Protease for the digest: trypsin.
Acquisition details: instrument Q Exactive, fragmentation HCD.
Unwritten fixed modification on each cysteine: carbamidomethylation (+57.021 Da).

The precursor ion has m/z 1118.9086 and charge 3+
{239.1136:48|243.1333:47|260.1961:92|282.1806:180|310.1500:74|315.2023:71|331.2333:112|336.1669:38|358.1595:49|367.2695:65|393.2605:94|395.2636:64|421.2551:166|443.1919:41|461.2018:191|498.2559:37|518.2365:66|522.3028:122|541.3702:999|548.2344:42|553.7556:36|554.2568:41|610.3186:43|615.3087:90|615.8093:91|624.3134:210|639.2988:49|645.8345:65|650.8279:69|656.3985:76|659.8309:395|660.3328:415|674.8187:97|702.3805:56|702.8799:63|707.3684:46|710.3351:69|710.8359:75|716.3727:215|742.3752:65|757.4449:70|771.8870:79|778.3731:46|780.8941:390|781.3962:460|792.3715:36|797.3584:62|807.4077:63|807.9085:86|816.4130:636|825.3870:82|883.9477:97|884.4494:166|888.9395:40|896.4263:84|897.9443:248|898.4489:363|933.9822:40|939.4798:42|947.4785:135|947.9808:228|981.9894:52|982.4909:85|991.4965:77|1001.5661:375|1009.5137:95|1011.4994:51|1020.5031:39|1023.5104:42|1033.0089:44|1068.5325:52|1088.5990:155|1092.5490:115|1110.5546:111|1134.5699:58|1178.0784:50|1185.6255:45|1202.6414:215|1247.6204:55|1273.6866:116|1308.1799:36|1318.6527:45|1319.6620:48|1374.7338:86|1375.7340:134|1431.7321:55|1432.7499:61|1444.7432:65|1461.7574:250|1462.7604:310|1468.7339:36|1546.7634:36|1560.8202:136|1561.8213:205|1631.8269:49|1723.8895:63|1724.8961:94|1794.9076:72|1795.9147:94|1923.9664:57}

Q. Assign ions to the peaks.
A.
m/z 260.1961: y2
m/z 331.2333: y3
m/z 541.3702: y5
m/z 656.3985: y6
m/z 757.4449: y7
m/z 1001.5661: y9
m/z 1088.5990: y10
m/z 1202.6414: y11
m/z 1273.6866: y12
m/z 1374.7338: y13
m/z 1461.7574: y14
m/z 1560.8202: y15
m/z 1723.8895: y16
m/z 1923.9664: y18
m/z 421.2551: b4
m/z 522.3028: b5
m/z 825.3870: b8
m/z 896.4263: b9
m/z 1009.5137: b10
m/z 1110.5546: b11
m/z 1247.6204: b12
m/z 624.3134: b12++
m/z 1318.6527: b13
m/z 659.8309: b13++
m/z 1431.7321: b14
m/z 716.3727: b14++
m/z 780.8941: b15++
m/z 1631.8269: b16
m/z 816.4130: b16++
m/z 897.9443: b17++
m/z 947.4785: b18++
m/z 991.4965: b10-H2O
m/z 1092.5490: b11-H2O
m/z 615.3087: b12-H2O++
m/z 650.8279: b13-H2O++
m/z 707.3684: b14-H2O++
m/z 771.8870: b15-H2O++
m/z 807.4077: b16-H2O++
m/z 888.9395: b17-H2O++
m/z 981.9894: b19-H2O++
m/z 393.2605: a4
m/z 239.1136: int. HT
m/z 243.1333: int. IE
m/z 282.1806: int. PLA
m/z 310.1500: int. AHT
m/z 395.2636: int. PLAI
m/z 461.2018: int. PFTD
m/z 615.8093: b12-H2O++ iso1
m/z 660.3328: b13++ iso1
m/z 781.3962: b15++ iso1
m/z 807.9085: b16-H2O++ iso1
m/z 898.4489: b17++ iso1
m/z 947.9808: b18++ iso1
m/z 982.4909: b19-H2O++ iso1
m/z 1319.6620: b13 iso1
m/z 1375.7340: y13 iso1
m/z 1462.7604: y14 iso1
m/z 1561.8213: y15 iso1
m/z 1724.8961: y16 iso1

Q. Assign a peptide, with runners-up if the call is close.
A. LVAHTGMDALTHAIEAYVSTANSPFTDPLAIK
P(correct): 0.99
Other possibilities: none close

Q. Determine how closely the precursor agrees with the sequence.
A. Taking 1118.9061 as the calculated m/z, the error equals +2.2 ppm.

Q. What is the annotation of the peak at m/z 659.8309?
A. m/z 659.8309 represents b13++, namely the first 13 residues (LVAHTGMDALTHA), charge 2+.

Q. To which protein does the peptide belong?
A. Alcohol dehydrogenase, class IV (SAMN05660923_02423, A0A1H3C944, Tepidimicrobium xylanilyticum), residues 184 to 215.

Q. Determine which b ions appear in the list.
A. b4, b5, b8, b9, b10, b11, b12, b13, b14, b15, b16, b17 and b18.